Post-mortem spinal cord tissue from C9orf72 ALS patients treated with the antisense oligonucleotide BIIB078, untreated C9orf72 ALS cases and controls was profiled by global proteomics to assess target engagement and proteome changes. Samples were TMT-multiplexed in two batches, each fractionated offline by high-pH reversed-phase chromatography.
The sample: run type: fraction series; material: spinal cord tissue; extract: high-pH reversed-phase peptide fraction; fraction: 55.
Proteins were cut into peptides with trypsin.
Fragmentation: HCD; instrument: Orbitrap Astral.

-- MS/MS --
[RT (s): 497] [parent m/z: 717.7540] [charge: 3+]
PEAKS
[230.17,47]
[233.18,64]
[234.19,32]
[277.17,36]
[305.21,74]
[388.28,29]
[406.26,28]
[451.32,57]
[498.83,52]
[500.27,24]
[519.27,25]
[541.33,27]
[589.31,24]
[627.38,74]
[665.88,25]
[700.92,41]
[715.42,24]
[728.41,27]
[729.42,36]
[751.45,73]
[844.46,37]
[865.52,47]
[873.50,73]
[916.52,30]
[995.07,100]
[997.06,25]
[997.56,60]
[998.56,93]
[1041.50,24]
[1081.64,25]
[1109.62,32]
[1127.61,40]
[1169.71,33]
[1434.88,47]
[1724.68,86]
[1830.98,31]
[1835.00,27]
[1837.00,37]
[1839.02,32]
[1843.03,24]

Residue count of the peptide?
Length: 11 residues.

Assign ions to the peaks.
y1 +K(+304.21) = 451.32, y4 +GGW = 751.45, y8 = 1127.61, y10++ +WK(+304.21) = 873.50, b1 +(+304.21)-T = 406.26, b4++ +WK(+304.21)G = 541.33, b6++ +TA = 627.38, b7++ +F = 700.92, b8++ +G = 729.42, y8-H2O = 1109.62, cleaved tag = 305.21

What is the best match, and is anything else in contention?
(+304.21)-TWK(+304.21)GTAFGGWK(+304.21)
Posterior probability: 99%

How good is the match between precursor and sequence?
Expected m/z 717.7559; deviation -2.6 ppm.

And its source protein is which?
Alcohol dehydrogenase class-3 (ADH5, P11766), residues 313 to 323.

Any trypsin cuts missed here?
The chain stayed uncut after K3, which makes 1.

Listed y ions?
y1, y4, y8 and y10.